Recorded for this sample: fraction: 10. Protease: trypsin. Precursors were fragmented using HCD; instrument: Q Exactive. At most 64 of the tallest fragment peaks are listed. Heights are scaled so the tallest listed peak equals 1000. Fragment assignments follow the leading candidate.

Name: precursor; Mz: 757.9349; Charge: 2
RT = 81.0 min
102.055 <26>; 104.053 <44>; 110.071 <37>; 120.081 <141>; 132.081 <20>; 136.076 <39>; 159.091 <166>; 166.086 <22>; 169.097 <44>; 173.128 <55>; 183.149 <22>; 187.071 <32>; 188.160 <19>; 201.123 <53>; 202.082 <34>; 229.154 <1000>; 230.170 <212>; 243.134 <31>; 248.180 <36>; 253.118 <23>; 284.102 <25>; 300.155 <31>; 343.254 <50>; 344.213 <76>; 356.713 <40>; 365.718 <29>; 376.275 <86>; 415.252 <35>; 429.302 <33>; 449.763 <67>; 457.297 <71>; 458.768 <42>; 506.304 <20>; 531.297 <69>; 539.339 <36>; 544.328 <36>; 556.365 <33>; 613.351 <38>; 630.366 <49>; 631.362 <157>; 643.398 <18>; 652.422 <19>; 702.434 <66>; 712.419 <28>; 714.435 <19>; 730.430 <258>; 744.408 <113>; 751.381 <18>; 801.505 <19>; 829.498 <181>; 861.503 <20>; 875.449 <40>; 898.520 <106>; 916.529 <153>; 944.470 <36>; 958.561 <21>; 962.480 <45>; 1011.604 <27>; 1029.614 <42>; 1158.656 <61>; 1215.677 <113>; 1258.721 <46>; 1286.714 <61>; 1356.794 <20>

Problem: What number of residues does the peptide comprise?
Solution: It has 14 residues.

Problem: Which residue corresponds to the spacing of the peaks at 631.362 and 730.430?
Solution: The difference is 99.068, which corresponds to valine (V), residue mass 99.068.

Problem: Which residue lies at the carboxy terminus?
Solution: Residue: leucine or isoleucine (L/I).

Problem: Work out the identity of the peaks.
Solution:
ion	m/z
E immonium	102.055
int AP	169.097
int SL-CO	173.128
int EG	187.071
int SL	201.123
int GGS	202.082
y2	229.154
intact tag	230.170
int LE	243.134
int LEG	300.155
b1	343.254
a3	429.302
b3	457.297
b4	544.328
b5-H2O	613.351
b5	631.362
a6	702.434
b6-H2O	712.419
b6	730.430
a7	801.505
b7	829.498
b8-H2O	898.520
b8	916.529
b9-H2O	1011.604
b9	1029.614
b10	1158.656
b11	1215.677
a12	1258.721
b12	1286.714

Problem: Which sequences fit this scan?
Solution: [+229.1629]-LGGSSVVSLEGAPL - confident, 99%
Another precursor seems to contribute: [+229.1629]-NIVSAFLYK[+229.1629] [z=2] - y1 376.275, y2 539.339, b3 556.365, b4 643.398, y3 652.422, b5 714.435, b6 861.503